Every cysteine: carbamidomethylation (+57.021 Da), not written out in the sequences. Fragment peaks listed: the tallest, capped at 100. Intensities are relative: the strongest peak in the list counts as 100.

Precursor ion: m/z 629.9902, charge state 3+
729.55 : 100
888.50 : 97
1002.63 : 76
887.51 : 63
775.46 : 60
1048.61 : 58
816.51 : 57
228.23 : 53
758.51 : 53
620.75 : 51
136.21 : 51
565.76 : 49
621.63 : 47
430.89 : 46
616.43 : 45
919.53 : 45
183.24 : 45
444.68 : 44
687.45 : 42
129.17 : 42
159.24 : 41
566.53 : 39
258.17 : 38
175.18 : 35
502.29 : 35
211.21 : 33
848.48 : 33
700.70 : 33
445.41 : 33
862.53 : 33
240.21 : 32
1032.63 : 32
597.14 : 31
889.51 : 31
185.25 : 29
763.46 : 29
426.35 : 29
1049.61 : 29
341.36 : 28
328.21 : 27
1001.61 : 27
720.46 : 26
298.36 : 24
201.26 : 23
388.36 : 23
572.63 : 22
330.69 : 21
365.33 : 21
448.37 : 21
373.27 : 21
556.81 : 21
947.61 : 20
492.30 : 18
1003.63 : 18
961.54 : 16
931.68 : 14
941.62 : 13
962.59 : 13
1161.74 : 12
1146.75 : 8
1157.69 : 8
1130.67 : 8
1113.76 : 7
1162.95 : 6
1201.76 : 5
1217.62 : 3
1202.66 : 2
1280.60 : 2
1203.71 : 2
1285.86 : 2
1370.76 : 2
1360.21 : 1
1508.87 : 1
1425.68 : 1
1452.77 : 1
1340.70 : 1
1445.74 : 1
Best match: no confident match
Measured neutral mass: 1886.949 Da

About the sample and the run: Origin (species): Arabidopsis thaliana. Conditions of this sample: material: seedlings; time: 10 days old. Digested with trypsin. Run on Orbitrap Fusion. Fragment tolerance: 0.5 m/z.